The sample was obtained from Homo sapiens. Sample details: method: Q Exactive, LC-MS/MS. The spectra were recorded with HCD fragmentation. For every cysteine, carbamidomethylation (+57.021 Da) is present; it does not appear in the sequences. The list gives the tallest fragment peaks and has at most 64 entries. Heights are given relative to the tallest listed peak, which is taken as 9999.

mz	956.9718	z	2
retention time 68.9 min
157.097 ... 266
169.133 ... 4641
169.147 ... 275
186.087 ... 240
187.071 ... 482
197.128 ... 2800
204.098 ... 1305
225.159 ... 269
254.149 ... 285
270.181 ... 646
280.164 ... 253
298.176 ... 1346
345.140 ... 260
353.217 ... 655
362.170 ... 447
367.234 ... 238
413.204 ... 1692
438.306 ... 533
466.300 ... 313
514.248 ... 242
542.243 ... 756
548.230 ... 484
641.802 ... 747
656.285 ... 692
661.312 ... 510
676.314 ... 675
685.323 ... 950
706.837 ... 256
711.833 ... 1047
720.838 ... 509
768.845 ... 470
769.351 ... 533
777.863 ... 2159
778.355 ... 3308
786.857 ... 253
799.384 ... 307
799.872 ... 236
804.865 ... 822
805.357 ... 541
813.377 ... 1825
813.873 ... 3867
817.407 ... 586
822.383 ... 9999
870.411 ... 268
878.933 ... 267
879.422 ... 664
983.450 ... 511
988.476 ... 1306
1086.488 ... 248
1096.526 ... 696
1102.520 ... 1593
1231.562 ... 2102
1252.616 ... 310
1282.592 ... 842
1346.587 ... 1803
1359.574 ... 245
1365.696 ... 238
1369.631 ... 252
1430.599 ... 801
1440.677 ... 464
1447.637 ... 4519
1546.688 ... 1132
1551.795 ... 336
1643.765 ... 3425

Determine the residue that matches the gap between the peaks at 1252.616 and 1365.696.
A residue mass of 113.084, that of leucine or isoleucine (L/I), matches the observed gap of 113.080.

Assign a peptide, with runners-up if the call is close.
VGIPVTDENGNRLGESANA
Confidence in the match: 99%

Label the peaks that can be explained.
{"157.10": "b2", "169.13": "int. PV-CO", "186.09": "y2-H2O", "187.07": "y2-NH3", "197.13": "int. PV", "204.10": "y2", "270.18": "b3", "280.16": "int. PVT-H2O", "298.18": "int. PVT", "345.14": "y4-NH3", "362.17": "y4", "367.23": "b4", "413.20": "int. PVTD", "438.31": "a5", "466.30": "b5", "542.24": "int. PVTDE", "548.23": "y6", "656.29": "int. PVTDEN", "661.31": "y7", "813.38": "y16-H2O²⁺", "813.87": "y16-NH3²⁺", "817.41": "y8", "822.38": "y16²⁺", "870.41": "y17-NH3²⁺", "878.93": "y17²⁺", "988.48": "y10", "1096.53": "b11", "1102.52": "y11", "1231.56": "y12", "1252.62": "b12", "1346.59": "y13", "1365.70": "b13", "1430.60": "y14-NH3", "1447.64": "y14", "1546.69": "y15", "1551.80": "b15", "1643.77": "y16"}

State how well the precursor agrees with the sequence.
Error +0.2 ppm vs. calculated m/z 956.9716.